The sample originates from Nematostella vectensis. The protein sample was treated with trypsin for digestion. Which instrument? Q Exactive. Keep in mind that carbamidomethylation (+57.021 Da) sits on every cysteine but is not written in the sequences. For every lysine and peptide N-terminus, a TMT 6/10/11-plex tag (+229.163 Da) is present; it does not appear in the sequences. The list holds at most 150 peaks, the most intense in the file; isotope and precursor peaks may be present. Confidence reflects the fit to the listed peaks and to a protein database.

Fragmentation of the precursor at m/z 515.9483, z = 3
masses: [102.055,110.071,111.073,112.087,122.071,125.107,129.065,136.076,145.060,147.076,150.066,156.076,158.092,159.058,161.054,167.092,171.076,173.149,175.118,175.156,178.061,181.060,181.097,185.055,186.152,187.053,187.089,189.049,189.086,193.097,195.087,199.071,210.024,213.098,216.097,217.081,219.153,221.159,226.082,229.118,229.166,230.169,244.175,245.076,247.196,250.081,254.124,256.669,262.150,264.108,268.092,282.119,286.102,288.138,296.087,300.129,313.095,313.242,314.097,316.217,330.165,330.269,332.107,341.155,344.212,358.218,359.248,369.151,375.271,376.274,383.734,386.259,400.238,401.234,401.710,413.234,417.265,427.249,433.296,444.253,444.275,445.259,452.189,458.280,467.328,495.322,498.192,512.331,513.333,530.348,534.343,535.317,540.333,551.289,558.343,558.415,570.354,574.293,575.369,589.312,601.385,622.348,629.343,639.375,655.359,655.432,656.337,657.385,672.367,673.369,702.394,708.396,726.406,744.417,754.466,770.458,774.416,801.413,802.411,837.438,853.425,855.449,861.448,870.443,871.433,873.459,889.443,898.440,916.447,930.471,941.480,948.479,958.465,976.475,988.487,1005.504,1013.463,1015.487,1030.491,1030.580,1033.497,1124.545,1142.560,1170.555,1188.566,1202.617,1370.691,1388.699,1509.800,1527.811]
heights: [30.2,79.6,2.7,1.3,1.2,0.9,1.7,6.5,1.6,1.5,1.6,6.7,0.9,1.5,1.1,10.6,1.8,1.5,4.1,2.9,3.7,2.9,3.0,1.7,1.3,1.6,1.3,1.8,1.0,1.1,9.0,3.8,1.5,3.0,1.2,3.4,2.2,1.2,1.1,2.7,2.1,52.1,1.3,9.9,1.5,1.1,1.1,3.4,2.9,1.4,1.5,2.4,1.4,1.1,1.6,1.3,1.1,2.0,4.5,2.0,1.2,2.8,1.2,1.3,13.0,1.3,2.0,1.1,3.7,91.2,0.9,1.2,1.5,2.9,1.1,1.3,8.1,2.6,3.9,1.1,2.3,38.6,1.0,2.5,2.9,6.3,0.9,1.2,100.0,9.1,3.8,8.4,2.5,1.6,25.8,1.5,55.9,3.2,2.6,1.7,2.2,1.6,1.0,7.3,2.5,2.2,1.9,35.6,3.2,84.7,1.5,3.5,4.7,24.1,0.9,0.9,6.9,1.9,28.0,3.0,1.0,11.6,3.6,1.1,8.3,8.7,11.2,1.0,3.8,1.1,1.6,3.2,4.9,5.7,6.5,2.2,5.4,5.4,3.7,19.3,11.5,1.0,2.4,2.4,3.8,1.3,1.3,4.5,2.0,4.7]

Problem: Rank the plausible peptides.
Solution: {"NTLDESSGHK": 0.99}

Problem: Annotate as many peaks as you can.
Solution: Imm-E (102.055), Imm-H (110.071), Imm-H 13C (111.073), internal-SG (145.060), internal-GH-CO (167.092), internal-ES-CO (189.086), internal-GH (195.087), internal-ES-H2O (199.071), internal-ES (217.081), internal-LD (229.118), intact tag (230.169), internal-DE (245.076), internal-SGH-H2O (264.108), internal-SGH (282.119), internal-DES-H2O (314.097), a1 (316.217), y7^3 (330.165), internal-DES (332.107), b1 (344.212), y1-NH3 (359.248), internal-SSGH (369.151), y1 (376.274), a2 (417.265), b2-H2O (427.249), b2 (445.259), y2-H2O (495.322), y2 (513.333), a3 (530.348), b3-H2O (540.333), y8^2 (551.289), b3 (558.343), y3 (570.354), y4-H2O (639.375), b4-H2O (655.359), b4-NH3 (656.337), y4 (657.385), b4 (673.369), y5-H2O (726.406), y5 (744.417), a5 (774.416), b5 (802.411), y6-H2O (855.449), a6 (861.448), b6-H2O (871.433), y6 (873.459), b6 (889.443), a7 (948.479), b7-H2O (958.465), b7 (976.475), y7 (988.487), a8 (1005.504), b8-H2O (1015.487), b8 (1033.497), a9 (1142.560), b9 (1170.555), y9 (1202.617)